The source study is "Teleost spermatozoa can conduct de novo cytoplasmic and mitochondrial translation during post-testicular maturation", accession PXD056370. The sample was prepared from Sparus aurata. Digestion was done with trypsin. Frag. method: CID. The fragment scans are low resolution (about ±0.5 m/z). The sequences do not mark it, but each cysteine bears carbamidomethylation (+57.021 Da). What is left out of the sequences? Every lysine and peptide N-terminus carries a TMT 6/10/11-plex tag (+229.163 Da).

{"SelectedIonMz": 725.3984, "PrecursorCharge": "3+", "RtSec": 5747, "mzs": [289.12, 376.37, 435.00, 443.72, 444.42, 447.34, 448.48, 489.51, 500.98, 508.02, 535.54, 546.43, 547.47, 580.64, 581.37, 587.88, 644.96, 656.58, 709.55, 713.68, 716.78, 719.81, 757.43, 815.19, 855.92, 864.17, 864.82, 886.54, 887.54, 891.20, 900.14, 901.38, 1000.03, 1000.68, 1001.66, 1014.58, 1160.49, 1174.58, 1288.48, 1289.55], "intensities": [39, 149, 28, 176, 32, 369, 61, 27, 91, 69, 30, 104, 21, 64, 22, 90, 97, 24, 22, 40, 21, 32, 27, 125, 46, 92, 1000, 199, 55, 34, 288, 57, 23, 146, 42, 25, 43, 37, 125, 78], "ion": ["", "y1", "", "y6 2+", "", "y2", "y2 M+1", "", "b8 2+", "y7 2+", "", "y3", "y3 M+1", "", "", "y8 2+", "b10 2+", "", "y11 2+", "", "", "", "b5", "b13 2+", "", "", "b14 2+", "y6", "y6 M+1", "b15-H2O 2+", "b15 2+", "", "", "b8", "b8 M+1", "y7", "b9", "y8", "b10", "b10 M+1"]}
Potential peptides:
* LIAETSGVCQPDQVAK, 0.99
Mods: only the fixed ones
Chemical formula: C88[13C]8H162N22[15N]2O30S
Monoisotopic mass: 2173.1818 Da
Mass error: -3.9 ppm
Matched intensity: 86%
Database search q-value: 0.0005
Organism: Sparus aurata